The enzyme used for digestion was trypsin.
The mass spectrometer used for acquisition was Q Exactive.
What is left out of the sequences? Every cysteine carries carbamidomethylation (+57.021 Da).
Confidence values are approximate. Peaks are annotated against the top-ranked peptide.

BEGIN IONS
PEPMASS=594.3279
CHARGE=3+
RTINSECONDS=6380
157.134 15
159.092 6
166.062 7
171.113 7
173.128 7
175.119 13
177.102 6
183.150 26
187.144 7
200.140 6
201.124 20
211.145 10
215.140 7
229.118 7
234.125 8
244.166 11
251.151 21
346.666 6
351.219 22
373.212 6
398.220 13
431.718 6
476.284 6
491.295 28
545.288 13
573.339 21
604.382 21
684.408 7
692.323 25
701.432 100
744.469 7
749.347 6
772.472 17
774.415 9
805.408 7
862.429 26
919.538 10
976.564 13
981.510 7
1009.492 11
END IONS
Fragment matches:
* 175.12 = y1 +R
* 491.30 = y4 +TSK
* 604.38 = y5 +L
* 701.43 = y6 +P
* 351.22 = y6^2
* 772.47 = y7 +A
* 919.54 = y8 +F
* 976.56 = y9 +G
* 251.15 = b2 +LH
* 398.22 = b3 +F
* 545.29 = b4 +F
* 692.32 = b5 +M[Oxidation]
* 346.67 = b5^2
* 805.41 = b6 +I
* 862.43 = b7 +G
* 431.72 = b7^2
* 1009.49 = b8 +F
* 684.41 = y6-17
* 981.51 = a8
* 171.11 = int IG
* 183.15 = int PL-28
* 187.14 = int LT-28
* 211.15 = int PL
* 215.14 = int LT
Peptide call: LHFFM[Oxidation]IGFAPLTSKR
P(correct): 99%
PTMs: oxidation on M5
Share of listed intensity explained: 74%
Cleavages seen: 11 of 14
Measured neutral mass: 1779.962 Da
Order not shown by the fragments: L1-H2, T12-K14